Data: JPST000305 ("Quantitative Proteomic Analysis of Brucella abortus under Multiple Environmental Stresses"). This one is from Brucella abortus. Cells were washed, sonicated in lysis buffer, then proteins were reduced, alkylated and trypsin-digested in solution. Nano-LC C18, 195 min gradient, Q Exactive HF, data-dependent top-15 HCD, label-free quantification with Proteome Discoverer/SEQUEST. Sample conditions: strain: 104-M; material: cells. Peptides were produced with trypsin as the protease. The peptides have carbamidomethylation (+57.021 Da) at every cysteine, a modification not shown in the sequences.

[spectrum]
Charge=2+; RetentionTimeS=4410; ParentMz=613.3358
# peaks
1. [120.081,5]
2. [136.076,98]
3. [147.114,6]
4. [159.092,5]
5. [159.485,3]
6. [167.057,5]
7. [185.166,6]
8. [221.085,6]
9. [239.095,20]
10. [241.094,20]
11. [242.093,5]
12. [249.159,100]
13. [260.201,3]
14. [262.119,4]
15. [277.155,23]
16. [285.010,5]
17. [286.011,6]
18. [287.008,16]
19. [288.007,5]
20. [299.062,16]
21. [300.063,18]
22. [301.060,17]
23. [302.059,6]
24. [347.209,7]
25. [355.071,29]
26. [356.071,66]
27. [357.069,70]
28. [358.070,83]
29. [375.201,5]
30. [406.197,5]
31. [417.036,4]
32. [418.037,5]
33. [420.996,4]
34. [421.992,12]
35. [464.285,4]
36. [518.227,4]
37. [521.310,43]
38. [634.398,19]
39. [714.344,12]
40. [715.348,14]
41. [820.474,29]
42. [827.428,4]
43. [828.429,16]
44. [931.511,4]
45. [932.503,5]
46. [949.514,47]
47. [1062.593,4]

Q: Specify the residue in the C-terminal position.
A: Lysine [K].

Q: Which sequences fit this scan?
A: YLEWIGGFLK
Posterior probability: 99%

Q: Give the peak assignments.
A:
120.081  immonium F
136.076  immonium Y
147.114  y1
159.092  immonium W
249.159  a2
260.201  y2
262.119  int GGF
277.155  b2
375.201  int IGGF
406.197  b3
464.285  y4
521.310  y5
634.398  y6
820.474  y7
931.511  y8-H2O
932.503  y8-NH3
949.514  y8
1062.593  y9

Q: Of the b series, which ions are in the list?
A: b2 and b3.